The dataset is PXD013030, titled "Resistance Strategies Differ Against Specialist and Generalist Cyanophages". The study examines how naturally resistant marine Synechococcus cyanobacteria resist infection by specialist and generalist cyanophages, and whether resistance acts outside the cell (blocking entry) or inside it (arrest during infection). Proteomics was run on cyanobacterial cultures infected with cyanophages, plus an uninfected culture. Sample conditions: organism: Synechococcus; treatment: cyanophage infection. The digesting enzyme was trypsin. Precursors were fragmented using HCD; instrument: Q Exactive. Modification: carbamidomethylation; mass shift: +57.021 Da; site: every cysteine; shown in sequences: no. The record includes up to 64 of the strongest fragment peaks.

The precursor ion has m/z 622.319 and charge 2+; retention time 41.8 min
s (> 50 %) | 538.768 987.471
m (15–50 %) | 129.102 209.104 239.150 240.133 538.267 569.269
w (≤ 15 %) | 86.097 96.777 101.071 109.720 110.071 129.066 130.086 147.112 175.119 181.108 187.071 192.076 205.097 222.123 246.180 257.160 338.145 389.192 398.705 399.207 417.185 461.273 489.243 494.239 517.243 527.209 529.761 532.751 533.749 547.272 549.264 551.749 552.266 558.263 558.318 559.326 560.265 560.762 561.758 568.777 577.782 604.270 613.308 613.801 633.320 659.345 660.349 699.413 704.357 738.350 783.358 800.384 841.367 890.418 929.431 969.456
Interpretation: KQPGEAGDSQVK - confident, 99%
Mods: none | Formula: C51H86N16O20 | Calculated monoisotopic mass: 1242.6204 Da | Share of listed intensity explained: 38% | Observed mass: 1242.623 Da | Residues whose order the peaks leave open: G4-E5, G7-D8, S9-Q10
Interpreted peaks:
- y1 +K, 147.112
- y2 +V, 246.180
- y4 +SQ, 461.273
- y6 +GD, 633.320
- y7 +A, 704.357
- y9 +GE, 890.418
- y10 +P, 987.471
- y10 2+, 494.239
- y11 2+ +Q, 558.263
- b2 +KQ, 257.160
- b8, 783.358
- b11 2+ +SQV, 549.264
- y1-H2O, 129.102
- y1-NH3, 130.086
- y10-H2O, 969.456
- b2-H2O, 239.150
- b2-NH3, 240.133
- precursor-H2O 2+, 613.308
- precursor-NH3 2+, 613.801
- internal PGEAGD, 527.209
- Imm-Q, 101.071